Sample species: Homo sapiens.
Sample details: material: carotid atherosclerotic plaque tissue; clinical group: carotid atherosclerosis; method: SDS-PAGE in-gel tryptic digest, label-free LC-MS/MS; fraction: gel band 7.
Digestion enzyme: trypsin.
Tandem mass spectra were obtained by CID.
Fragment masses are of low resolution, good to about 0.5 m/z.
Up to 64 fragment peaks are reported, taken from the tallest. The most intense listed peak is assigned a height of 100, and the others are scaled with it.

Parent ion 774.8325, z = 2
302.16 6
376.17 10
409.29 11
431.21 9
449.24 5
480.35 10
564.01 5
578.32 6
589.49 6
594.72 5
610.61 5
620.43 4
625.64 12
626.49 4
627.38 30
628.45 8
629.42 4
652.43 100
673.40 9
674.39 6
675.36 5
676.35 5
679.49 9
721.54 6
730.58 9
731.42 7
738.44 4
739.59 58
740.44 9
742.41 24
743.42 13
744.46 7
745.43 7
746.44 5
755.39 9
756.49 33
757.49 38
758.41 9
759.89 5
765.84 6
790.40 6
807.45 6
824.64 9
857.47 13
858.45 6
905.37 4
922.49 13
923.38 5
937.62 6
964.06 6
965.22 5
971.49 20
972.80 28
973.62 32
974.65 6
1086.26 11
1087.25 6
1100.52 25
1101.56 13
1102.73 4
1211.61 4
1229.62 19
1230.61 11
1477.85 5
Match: (+27.99)-YKEENDDFASFR
Conf.: 85%
Competing matches: none of these, 15%
Modifications: formylation on the N-terminus
Formula: C68H93N17O25
Precursor error: -1.6 ppm
Explained intensity: 35%
Cleavages seen: 9 of 11
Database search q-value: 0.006
Annotated peaks: 302.16 = b(2)-H2O+, 409.29 = y(3)+, 431.21 = b(3)-H2O+, 449.24 = b(3)+, 480.35 = y(4)+, 578.32 = b(4)+, 627.38 = y(5)+, 628.45 = y(5)+ 13C, 679.49 = y(11)++, 742.41 = y(6)+, 743.42 = y(6)+ 13C, 790.40 = b(6)-NH3+, 807.45 = b(6)+, 857.47 = y(7)+, 858.45 = y(7)+ 13C, 905.37 = b(7)-NH3+, 922.49 = b(7)+, 923.38 = b(7)+ 13C, 971.49 = y(8)+, 1100.52 = y(9)+, 1101.56 = y(9)+ 13C, 1211.61 = y(10)-H2O+, 1229.62 = y(10)+, 1230.61 = y(10)+ 13C